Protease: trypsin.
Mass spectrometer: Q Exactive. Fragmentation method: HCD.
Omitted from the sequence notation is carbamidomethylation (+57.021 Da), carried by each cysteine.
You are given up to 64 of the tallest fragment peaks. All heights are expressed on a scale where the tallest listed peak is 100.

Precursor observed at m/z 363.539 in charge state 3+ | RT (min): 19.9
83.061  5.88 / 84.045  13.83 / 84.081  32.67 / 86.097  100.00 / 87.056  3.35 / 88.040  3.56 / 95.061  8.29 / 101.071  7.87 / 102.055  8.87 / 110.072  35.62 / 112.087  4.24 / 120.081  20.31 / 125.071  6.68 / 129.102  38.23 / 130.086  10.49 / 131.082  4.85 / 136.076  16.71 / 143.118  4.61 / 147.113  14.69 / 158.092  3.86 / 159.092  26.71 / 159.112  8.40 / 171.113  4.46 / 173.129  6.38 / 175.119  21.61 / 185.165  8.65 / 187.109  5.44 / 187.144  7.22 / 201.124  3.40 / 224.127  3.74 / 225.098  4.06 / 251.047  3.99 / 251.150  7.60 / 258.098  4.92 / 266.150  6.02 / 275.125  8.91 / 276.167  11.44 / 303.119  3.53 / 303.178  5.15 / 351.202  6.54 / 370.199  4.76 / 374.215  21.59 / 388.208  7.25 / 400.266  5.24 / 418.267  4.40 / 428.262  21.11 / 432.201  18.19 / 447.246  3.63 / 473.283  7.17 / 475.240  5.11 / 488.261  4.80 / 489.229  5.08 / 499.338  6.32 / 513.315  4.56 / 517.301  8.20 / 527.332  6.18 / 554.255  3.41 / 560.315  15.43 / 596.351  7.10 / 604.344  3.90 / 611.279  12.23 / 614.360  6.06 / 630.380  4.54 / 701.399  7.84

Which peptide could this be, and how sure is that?
IHHPWGTIK (99%)

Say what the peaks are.
y1 (147.113), y4 (418.267), y5 (604.344), y6 (701.399), y6(2+) (351.202), y8(2+) (488.261), b2 (251.150), b3 (388.208), y1-H2O (129.102), y1-NH3 (130.086), y4-NH3(2+) (201.124), b3-H2O (370.199), immonium K-NH3 (84.081), immonium L/I (86.097), immonium H (110.072), immonium W (159.092)
Looks chimeric with: RISAVSVAQR (3+), giving y1 (175.119), y2 (303.178), y3 (374.215), b4 (428.262), y4 (473.283), b5 (527.332), y5 (560.315), b6 (614.360)